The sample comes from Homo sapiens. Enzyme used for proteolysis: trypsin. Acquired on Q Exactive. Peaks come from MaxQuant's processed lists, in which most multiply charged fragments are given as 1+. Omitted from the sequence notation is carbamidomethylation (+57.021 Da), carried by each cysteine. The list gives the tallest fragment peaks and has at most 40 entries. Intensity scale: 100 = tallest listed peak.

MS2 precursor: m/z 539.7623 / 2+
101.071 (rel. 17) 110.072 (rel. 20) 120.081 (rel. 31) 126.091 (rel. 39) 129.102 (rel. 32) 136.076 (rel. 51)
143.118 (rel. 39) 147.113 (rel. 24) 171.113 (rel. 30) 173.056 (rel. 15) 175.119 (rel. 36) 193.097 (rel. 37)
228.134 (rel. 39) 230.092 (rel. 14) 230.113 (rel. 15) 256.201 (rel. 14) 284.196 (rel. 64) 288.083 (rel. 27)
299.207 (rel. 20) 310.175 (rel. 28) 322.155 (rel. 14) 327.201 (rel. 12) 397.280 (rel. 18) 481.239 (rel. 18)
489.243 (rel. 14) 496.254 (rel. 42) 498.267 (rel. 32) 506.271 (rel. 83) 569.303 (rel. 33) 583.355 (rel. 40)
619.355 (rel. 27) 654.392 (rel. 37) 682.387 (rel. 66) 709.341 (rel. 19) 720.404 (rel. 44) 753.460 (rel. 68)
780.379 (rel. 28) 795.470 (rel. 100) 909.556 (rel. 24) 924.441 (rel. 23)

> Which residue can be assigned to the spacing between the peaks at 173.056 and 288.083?
The match is aspartate (D): gap 115.027, residue mass 115.027.

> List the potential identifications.
GDDATLPSFR
Posterior probability: 0.99

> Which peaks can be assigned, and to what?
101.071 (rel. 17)[unknown] 110.072 (rel. 20)[unknown] 120.081 (rel. 31)[imm F] 126.091 (rel. 39)[unknown] 129.102 (rel. 32)[unknown] 136.076 (rel. 51)[unknown]
143.118 (rel. 39)[unknown] 147.113 (rel. 24)[unknown] 171.113 (rel. 30)[unknown] 173.056 (rel. 15)[b2] 175.119 (rel. 36)[y1] 193.097 (rel. 37)[unknown]
228.134 (rel. 39)[unknown] 230.092 (rel. 14)[unknown] 230.113 (rel. 15)[unknown] 256.201 (rel. 14)[unknown] 284.196 (rel. 64)[unknown] 288.083 (rel. 27)[b3]
299.207 (rel. 20)[unknown] 310.175 (rel. 28)[unknown] 322.155 (rel. 14)[unknown] 327.201 (rel. 12)[unknown] 397.280 (rel. 18)[unknown] 481.239 (rel. 18)[unknown]
489.243 (rel. 14)[y4-NH3] 496.254 (rel. 42)[unknown] 498.267 (rel. 32)[unknown] 506.271 (rel. 83)[y4] 569.303 (rel. 33)[unknown] 583.355 (rel. 40)[unknown]
619.355 (rel. 27)[y5] 654.392 (rel. 37)[unknown] 682.387 (rel. 66)[unknown] 709.341 (rel. 19)[unknown] 720.404 (rel. 44)[y6] 753.460 (rel. 68)[unknown]
780.379 (rel. 28)[unknown] 795.470 (rel. 100)[unknown] 909.556 (rel. 24)[unknown] 924.441 (rel. 23)[unknown]

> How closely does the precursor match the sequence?
Referenced to the computed m/z of 539.7618, the error is +0.9 ppm.

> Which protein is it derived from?
Rho GTPase-activating protein 18 (ARHGAP18, Q8N392), residues 256 to 265.